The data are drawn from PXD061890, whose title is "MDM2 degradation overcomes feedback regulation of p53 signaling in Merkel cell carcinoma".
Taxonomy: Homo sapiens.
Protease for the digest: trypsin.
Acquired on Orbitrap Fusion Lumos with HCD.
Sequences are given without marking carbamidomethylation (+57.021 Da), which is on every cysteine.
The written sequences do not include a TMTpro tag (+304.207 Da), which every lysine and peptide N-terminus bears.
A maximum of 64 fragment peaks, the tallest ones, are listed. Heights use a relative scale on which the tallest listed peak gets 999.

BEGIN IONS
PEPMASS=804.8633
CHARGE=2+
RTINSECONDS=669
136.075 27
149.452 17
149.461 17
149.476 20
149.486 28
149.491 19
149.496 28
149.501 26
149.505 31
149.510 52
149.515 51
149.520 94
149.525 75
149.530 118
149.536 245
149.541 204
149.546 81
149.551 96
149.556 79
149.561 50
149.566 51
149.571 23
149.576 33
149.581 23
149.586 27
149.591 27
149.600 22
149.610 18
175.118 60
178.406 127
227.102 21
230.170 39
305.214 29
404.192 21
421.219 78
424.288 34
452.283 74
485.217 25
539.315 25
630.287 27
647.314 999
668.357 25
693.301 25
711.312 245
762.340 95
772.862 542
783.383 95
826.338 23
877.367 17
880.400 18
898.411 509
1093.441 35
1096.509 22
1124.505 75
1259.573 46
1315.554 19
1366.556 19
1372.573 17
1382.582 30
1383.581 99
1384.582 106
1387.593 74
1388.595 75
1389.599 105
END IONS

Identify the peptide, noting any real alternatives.
FSEDDPEYM[Oxidation]R (0.99)

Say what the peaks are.
y5-CH4SO 647.314
precursor-CH4SO++ 772.862
b5 898.411
y5 711.312
y6-CH4SO 762.340
b4 783.383
y3-CH4SO 421.219
b7 1124.505
b1 452.283
y1 175.118
y9-CH4SO 1093.441
a1 424.288
cleaved tag 305.214
immonium Y 136.075
y5-H2O 693.301
b2 539.315
b3 668.357
y3 485.217
y6 826.338
a7 1096.509
b5-H2O 880.400
y7-CH4SO 877.367

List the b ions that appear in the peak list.
b1, b2, b3, b4, b5 and b7.

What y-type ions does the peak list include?
y1, y3, y5 and y6.